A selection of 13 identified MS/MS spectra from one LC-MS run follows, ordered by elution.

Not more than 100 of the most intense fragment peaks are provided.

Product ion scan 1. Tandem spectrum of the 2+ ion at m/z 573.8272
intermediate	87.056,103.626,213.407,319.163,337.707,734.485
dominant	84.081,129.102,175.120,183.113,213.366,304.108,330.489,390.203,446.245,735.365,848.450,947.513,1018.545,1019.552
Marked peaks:
- y1 +R, 175.12
- y6, 735.37
- y7 +I, 848.45
- y8 +V, 947.51
- y9 +A, 1018.55
- b2-NH3, 183.11
- K-NH3 immonium, 84.08
- y9 isotope, 1019.55
Putative peptide: KAVISDTKER (0.99)

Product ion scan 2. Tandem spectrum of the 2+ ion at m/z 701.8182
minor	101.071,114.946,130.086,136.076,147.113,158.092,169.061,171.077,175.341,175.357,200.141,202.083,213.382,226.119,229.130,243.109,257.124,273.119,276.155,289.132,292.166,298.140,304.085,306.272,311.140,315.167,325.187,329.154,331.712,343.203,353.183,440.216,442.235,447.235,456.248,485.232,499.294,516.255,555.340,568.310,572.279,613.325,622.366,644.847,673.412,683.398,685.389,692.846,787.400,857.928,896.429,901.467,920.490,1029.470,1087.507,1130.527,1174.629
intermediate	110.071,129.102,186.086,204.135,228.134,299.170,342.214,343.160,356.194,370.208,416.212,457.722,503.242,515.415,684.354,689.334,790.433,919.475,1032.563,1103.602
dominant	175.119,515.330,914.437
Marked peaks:
- y1 +K, 147.11
- y2 +G, 204.14
- y4 +PD, 416.21
- y5 +S, 503.24
- y6 +W, 689.33
- y8 +PQ, 914.44
- y8^2, 457.72
- y9 +D, 1029.47
- y10 +T, 1130.53
- b2 +AN, 186.09
- b3 +S, 273.12
- y1-H2O, 129.10
- y1-NH3, 130.09
- y5-H2O, 485.23
- y8-H2O, 896.43
- b2-NH3, 169.06
- a2, 158.09
- Q immonium, 101.07
Putative peptide: ANSTDPQWSPDGK (0.99)
Looks chimeric with: LNAAIEGTDLEKK/2 at m/z 701.38, with b2 228.13, b3 299.17, b4 370.21, y7 790.43, y8 919.48, y9 1032.56, y10 1103.60, y11 1174.63

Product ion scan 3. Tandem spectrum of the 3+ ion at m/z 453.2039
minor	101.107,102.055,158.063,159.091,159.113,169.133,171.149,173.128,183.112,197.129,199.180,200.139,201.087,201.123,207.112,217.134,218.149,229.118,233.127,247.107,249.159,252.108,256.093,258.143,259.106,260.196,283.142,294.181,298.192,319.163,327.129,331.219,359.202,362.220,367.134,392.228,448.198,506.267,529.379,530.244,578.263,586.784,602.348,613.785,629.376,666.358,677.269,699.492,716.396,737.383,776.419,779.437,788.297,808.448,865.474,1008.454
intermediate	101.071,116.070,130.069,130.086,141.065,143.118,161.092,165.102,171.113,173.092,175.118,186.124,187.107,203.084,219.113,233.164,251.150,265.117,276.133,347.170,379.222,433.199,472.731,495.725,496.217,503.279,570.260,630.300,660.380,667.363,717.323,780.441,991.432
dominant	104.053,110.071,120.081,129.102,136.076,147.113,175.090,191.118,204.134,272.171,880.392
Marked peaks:
- y1 +K, 147.11
- y2 +G, 204.13
- y3 +D, 319.16
- y4 +N, 433.20
- y5 +H, 570.26
- y6 +F, 717.32
- y7 +Y, 880.39
- y8 +Q, 1008.45
- y9^2 +F, 578.26
- y10^2 +A, 613.79
- b2 +MA, 203.08
- y1-H2O, 129.10
- y1-NH3, 130.09
- y2-H2O, 186.12
- y2-NH3, 187.11
- y8-NH3, 991.43
- y8-H2O^2, 495.73
- y8-NH3^2, 496.22
- a2, 175.09
- internal AF-CO, 191.12
- internal AF, 219.11
- internal HN, 252.11
- internal FQ, 276.13
- internal AFQ, 347.17
- internal HND, 367.13
- internal YFH, 448.20
- Q immonium, 101.07
- K immonium, 101.11
- M immonium, 104.05
- H immonium, 110.07
- F immonium, 120.08
- Y immonium, 136.08
Putative peptide: MAFQYFHNDGK (0.99)

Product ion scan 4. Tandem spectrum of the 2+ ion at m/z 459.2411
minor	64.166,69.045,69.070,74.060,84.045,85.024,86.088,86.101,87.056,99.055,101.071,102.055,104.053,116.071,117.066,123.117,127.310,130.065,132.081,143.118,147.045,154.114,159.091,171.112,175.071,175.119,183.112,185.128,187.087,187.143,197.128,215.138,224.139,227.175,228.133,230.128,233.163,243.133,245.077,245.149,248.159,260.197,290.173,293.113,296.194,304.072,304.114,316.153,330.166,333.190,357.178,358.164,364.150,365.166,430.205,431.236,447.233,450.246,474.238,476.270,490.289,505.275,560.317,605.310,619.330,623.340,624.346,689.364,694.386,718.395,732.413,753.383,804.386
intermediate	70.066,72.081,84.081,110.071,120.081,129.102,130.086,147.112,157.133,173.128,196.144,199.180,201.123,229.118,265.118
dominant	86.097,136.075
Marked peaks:
- y1 +K, 147.11
- y2 +W, 333.19
- y3 +N, 447.23
- y4 +L, 560.32
- y5 +E, 689.36
- y6 +D, 804.39
- b2 +ID, 229.12
- b3 +E, 358.16
- y1-H2O, 129.10
- y1-NH3, 130.09
- y3-NH3, 430.21
- a2, 201.12
- a3, 330.17
- internal ELN, 357.18
- E-H2O immonium, 84.05
- K-NH3 immonium, 84.08
- L/I immonium, 86.10
- N immonium, 87.06
- E immonium, 102.06
- W immonium, 159.09
Putative peptide: IDELNWK (0.99)

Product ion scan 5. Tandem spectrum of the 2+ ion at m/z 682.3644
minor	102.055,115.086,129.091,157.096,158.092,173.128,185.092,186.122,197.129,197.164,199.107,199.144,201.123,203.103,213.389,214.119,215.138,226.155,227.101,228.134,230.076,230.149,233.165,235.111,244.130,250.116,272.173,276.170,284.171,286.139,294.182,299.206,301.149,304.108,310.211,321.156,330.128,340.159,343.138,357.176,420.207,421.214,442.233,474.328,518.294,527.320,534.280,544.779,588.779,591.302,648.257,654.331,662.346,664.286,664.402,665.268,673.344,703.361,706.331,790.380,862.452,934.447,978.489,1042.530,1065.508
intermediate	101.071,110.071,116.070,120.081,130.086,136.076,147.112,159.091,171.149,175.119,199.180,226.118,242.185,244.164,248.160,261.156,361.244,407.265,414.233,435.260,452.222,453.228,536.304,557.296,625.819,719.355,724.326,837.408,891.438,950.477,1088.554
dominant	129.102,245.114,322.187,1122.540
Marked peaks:
- y1 +R, 175.12
- y2 +F, 322.19
- y6, 724.33
- y7 +I, 837.41
- y8 +I, 950.48
- y9 +D, 1065.51
- y10 +G, 1122.54
- y11^2 +K, 625.82
- b2 +IK, 242.19
- b3 +G, 299.21
- b4 +D, 414.23
- b5 +I, 527.32
- b10, 1042.53
- y1-NH3, 158.09
- internal GDI, 286.14
- internal KGD, 301.15
- E immonium, 102.06
- F immonium, 120.08
Putative peptide: IKGDIISEADFR (0.99)

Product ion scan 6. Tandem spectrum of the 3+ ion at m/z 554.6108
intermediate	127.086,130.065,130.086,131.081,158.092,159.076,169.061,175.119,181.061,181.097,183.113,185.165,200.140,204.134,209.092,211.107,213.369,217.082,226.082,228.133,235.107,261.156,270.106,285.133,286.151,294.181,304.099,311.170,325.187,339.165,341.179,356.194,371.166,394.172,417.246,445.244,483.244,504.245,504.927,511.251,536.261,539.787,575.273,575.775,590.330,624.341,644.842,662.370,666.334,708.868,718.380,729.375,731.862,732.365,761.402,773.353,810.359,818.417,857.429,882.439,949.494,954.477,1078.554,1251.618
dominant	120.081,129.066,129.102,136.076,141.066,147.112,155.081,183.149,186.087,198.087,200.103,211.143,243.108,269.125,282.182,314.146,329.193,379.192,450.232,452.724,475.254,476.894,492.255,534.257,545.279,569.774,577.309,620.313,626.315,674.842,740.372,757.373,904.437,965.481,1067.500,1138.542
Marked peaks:
- y1 +R, 175.12
- y3 +PG, 329.19
- y4 +Y, 492.26
- y5 +Q, 620.31
- y6 +H, 757.37
- y6^2, 379.19
- y7 +F, 904.44
- y7^2, 452.72
- y8 +Y, 1067.50
- y8^2, 534.26
- y9 +A, 1138.54
- y9^2, 569.77
- y10 +I, 1251.62
- y10^2, 626.32
- y11^2 +P, 674.84
- y12^2 +N, 731.86
- b2 +AG, 129.07
- b3 +A, 200.10
- b4 +N, 314.15
- y1-NH3, 158.09
- y11-NH3^2, 666.33
- b5-NH3, 394.17
- b7-H2O, 577.31
- b8-H2O, 740.37
- a4, 286.15
- internal PG-CO, 127.09
- internal PG, 155.08
- internal PI-CO, 183.15
- internal AN, 186.09
- internal PI, 211.14
- internal AY, 235.11
- internal GAN, 243.11
- internal PIA, 282.18
- internal FH, 285.13
- internal NPI, 325.19
- internal PIAY, 445.24
- internal PIAYFH, 729.38
- F immonium, 120.08
- Y immonium, 136.08
- y12^2 isotope, 732.37
Putative peptide: AGANPIAYFHQYPGR (0.99)

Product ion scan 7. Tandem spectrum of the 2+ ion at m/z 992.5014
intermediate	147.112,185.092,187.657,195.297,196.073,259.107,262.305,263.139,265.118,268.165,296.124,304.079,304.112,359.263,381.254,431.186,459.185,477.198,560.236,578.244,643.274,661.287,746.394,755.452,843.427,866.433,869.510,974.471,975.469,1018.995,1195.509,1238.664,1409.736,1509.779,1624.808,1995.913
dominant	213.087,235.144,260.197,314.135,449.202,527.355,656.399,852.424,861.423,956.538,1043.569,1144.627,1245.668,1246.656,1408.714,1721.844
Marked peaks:
- y1 +K, 147.11
- y2 +L, 260.20
- y3 +V, 359.26
- y5 +PA, 527.36
- y6 +E, 656.40
- y7 +V, 755.45
- y8 +N, 869.51
- y9 +S, 956.54
- y10 +S, 1043.57
- y11 +T, 1144.63
- y12 +T, 1245.67
- y13 +Y, 1408.71
- y14 +T, 1509.78
- y15 +D, 1624.81
- y16 +P, 1721.84
- y16^2, 861.42
- b2 +VY, 263.14
- y14-H2O^2, 746.39
- y16-H2O^2, 852.42
- a2, 235.14
- internal PD-CO, 185.09
- internal PD, 213.09
- internal TY, 265.12
- internal PAV, 268.17
- internal PDT-H2O, 296.12
- internal PDT, 314.14
- internal YPDT, 477.20
- internal PDTYT, 578.24
Putative peptide: VYPDTYTTSSNVEPAVLK (0.99)

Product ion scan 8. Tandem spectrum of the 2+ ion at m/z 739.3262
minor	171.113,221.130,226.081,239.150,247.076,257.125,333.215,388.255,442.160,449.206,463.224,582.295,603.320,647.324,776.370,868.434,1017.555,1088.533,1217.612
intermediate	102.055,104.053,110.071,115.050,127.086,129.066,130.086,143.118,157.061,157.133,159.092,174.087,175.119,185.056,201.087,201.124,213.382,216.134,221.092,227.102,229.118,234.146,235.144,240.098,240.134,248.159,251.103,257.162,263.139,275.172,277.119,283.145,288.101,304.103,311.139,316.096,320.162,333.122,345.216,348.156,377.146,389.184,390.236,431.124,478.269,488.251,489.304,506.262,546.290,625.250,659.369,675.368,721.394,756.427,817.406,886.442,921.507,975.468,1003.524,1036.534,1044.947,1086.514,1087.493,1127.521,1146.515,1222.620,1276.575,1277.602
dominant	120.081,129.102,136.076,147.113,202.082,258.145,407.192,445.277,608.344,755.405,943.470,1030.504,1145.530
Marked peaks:
- y1 +K, 147.11
- y2 +Q, 275.17
- y3 +I, 388.26
- y4 +G, 445.28
- y5 +Y, 608.34
- y6 +F, 755.41
- y7 +M, 886.44
- y8 +G, 943.47
- y9 +S, 1030.50
- y10 +D, 1145.53
- y11 +M, 1276.58
- b2 +SN, 202.08
- b3 +M, 333.12
- y1-H2O, 129.10
- y1-NH3, 130.09
- y2-H2O, 257.16
- y2-NH3, 258.15
- y10-H2O, 1127.52
- b2-NH3, 185.06
- b3-NH3, 316.10
- b4-NH3, 431.12
- a2, 174.09
- internal GI-CO, 143.12
- internal GI, 171.11
- internal YG, 221.09
- internal MD, 247.08
- internal FY-CO, 283.15
- internal FY, 311.14
- M immonium, 104.05
- F immonium, 120.08
- Y immonium, 136.08
Putative peptide: SNMDSGMFYGIQK (0.99)

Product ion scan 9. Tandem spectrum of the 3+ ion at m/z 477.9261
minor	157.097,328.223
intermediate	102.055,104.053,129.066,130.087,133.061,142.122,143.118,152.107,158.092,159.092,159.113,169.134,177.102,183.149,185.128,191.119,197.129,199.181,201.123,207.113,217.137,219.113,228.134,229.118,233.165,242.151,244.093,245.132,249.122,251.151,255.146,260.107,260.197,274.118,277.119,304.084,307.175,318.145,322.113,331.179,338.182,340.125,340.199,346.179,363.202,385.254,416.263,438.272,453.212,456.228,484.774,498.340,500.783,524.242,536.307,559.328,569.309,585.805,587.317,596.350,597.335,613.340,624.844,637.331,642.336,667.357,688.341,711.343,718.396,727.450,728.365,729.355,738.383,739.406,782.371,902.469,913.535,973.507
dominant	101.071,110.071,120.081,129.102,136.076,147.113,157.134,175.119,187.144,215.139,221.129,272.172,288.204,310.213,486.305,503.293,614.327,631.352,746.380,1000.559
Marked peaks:
- y1 +R, 175.12
- y2 +L, 288.20
- y3 +Q, 416.26
- y4 +S, 503.29
- y5 +Q, 631.35
- y6 +D, 746.38
- y8 +GV, 902.47
- y9 +A, 973.51
- b2 +LT, 215.14
- b3 +L, 328.22
- b6 +MAG, 587.32
- y1-NH3, 158.09
- y5-H2O, 613.34
- y5-NH3, 614.33
- y5-H2O^2, 307.18
- y6-H2O, 728.37
- y6-NH3, 729.36
- b2-H2O, 197.13
- b3-H2O, 310.21
- b6-H2O, 569.31
- a2, 187.14
- a6, 559.33
- internal AGV, 228.13
- internal MAG, 260.11
- internal TLM, 346.18
- Q immonium, 101.07
- M immonium, 104.05
Putative peptide: LTLMAGVDQSQLR (0.99)

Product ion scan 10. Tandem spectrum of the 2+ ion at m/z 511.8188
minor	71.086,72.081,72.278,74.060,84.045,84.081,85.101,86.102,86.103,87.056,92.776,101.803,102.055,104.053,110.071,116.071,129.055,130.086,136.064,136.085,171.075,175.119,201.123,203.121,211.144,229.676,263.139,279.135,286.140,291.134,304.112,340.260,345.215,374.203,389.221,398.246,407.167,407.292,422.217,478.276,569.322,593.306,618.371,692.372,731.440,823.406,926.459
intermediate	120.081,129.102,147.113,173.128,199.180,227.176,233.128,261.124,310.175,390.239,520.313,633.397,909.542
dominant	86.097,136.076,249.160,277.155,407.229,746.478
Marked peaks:
- y1 +K, 147.11
- y2 +Y, 310.18
- y3 +P, 407.23
- y4 +I, 520.31
- y5 +L, 633.40
- y6 +I, 746.48
- y7 +Y, 909.54
- b2 +IY, 277.16
- b3 +I, 390.24
- y1-H2O, 129.10
- y1-NH3, 130.09
- y3-H2O, 389.22
- a2, 249.16
- internal IL-CO, 199.18
- internal IP, 211.14
- internal IL, 227.18
- internal PY-CO, 233.13
- internal PY, 261.12
- internal ILI, 340.26
- K-NH3 immonium, 84.08
- L/I immonium, 86.10
- Y immonium, 136.08
Putative peptide: IYILIPYK (0.99)

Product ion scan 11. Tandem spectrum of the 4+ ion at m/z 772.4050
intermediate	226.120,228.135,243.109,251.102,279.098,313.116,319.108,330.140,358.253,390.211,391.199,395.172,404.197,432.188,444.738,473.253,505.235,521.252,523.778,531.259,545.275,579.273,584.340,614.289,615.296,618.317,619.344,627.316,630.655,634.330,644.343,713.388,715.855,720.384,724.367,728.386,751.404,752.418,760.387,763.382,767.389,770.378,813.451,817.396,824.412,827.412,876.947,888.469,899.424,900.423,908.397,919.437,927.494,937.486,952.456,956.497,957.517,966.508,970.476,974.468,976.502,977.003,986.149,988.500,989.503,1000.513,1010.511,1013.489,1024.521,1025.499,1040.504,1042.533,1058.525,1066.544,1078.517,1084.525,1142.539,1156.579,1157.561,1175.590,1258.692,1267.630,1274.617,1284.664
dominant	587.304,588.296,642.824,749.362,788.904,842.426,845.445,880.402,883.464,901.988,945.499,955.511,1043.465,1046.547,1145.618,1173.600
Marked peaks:
- y6, 619.34
- y7 +T, 720.38
- y9 +PQ, 945.50
- y9^2, 473.25
- y10 +T, 1046.55
- y10^2, 523.78
- y11 +V, 1145.62
- y12 +L, 1258.69
- y14^2 +M[+15.9949]N, 760.39
- y15^2 +G, 788.90
- y16^2 +I, 845.45
- y17^2 +I, 901.99
- y18^3 +Q, 644.34
- y20^2 +SN, 1066.54
- b2 +NL, 228.14
- b5 +KEV, 584.34
- b6 +E, 713.39
- b7 +E, 842.43
- b8 +I, 955.51
- b9 +S, 1042.53
- b10 +N, 1156.58
- b11^2 +Q, 642.82
- y9-H2O, 927.49
- y16-CH4SO^2, 813.45
- b7-H2O, 824.41
- b9-H2O, 1024.52
- b11-NH3, 1267.63
- b21-NH3^2, 1175.59
- internal PQ, 226.12
- internal NQ, 243.11
- internal GM[+15.9949]N, 319.11
- internal SNQ, 330.14
- internal IGM[+15.9949]N, 432.19
Putative peptide: NLKEVEEISNQIIGM[+15.9949]NLVTPQTSAEGKK (0.99)

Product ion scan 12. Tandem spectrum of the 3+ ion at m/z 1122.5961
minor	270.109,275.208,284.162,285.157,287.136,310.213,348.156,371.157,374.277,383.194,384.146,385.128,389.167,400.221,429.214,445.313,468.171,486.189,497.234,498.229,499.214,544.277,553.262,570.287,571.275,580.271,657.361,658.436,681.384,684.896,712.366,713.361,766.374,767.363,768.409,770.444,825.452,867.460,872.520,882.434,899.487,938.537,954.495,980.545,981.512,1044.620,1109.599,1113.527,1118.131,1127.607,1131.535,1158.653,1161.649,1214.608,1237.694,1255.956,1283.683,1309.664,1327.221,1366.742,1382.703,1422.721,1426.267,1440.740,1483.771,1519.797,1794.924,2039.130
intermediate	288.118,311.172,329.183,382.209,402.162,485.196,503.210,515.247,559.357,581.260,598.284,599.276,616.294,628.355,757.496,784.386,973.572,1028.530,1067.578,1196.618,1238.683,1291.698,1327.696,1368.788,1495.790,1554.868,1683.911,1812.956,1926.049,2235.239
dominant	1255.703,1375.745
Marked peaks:
- y2 +KK, 275.21
- y3 +V, 374.28
- y4 +A, 445.31
- y5 +N, 559.36
- y7 +VV, 757.50
- y8 +D, 872.52
- y9 +T, 973.57
- y11 +NA, 1158.65
- y12 +P, 1255.70
- y12^2, 628.36
- y13 +L, 1368.79
- y13^2, 684.90
- y14 +W, 1554.87
- y15 +E, 1683.91
- y16 +E, 1812.96
- y17 +L, 1926.05
- y18 +L, 2039.13
- y20 +PV, 2235.24
- y20^2, 1118.13
- y21^2 +S, 1161.65
- y23^2 +PY, 1291.70
- y24^2 +A, 1327.22
- y25^2 +P, 1375.75
- y26^2 +T, 1426.27
- y27^2 +D, 1483.77
- b3 +INT, 329.18
- b4 +A, 400.22
- b5 +D, 515.25
- b6 +T, 616.29
- b8 +PA, 784.39
- b11 +PYS, 1131.54
- b14 +PVL, 1440.74
- y12-H2O, 1237.69
- y12-NH3, 1238.68
- y16-H2O, 1794.92
- y25-H2O^2, 1366.74
- b3-H2O, 311.17
- b4-H2O, 382.21
- b4-NH3, 383.19
- b5-H2O, 497.23
- b6-H2O, 598.28
- b6-NH3, 599.28
- b8-H2O, 766.37
- b8-NH3, 767.36
- b11-H2O, 1113.53
- b14-H2O, 1422.72
- internal TAD-H2O, 270.11
- internal SPV, 284.16
- internal VNA, 285.16
- internal NTA, 287.14
- internal TAD, 288.12
- internal PVL, 310.21
- internal PYS, 348.16
- internal TADT, 389.17
- internal NTAD, 402.16
- internal EWL, 429.21
- internal PNATD, 499.21
- internal PYSPV, 544.28
- internal PYSPVL, 657.36
- internal PVLLEE, 681.38
Putative peptide: INTADTPAPYSPVLLEEWLPNATDVVNAVKK (0.99)

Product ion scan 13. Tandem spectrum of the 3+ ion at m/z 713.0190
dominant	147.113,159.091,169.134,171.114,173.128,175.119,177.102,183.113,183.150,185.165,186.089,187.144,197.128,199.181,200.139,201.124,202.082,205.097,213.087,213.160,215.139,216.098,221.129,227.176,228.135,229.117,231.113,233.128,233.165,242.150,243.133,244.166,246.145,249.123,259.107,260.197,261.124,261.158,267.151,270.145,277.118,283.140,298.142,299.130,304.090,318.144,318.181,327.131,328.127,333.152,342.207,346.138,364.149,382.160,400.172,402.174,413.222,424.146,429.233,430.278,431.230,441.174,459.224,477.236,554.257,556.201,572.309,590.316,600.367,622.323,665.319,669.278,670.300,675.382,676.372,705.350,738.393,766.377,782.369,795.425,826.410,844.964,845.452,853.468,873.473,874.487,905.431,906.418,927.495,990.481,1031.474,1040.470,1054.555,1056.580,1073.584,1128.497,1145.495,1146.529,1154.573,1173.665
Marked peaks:
- y2 +NI, 246.15
- y6, 665.32
- y7 +T, 766.38
- b2 +EF, 277.12
- b3 +S, 364.15
- b4 +L, 477.24
- b5 +L, 590.32
- b6 +D, 705.35
- b9 +PDN, 1031.47
- b10 +N, 1145.50
- y2-H2O, 228.14
- y2-NH3, 229.12
- b2-H2O, 259.11
- b3-H2O, 346.14
- b4-H2O, 459.22
- b5-H2O, 572.31
- b10-NH3, 1128.50
- a2, 249.12
Putative peptide: EFSLLDPDNNLLTFGQSNI (0.98)

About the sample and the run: Source species: Maribacter sp. MAR_2009_72. Recorded for this sample: strain: MAR_2009_72 (DSM 29384); material: cells; medium: HaHa_100V with 0.3 g/L casamino acids; treatment: galactose; dose: 2 g/L; time: harvest at OD600 0.25. Proteolysis was carried out with trypsin. MS/MS on Q Exactive HF, fragmentation by HCD.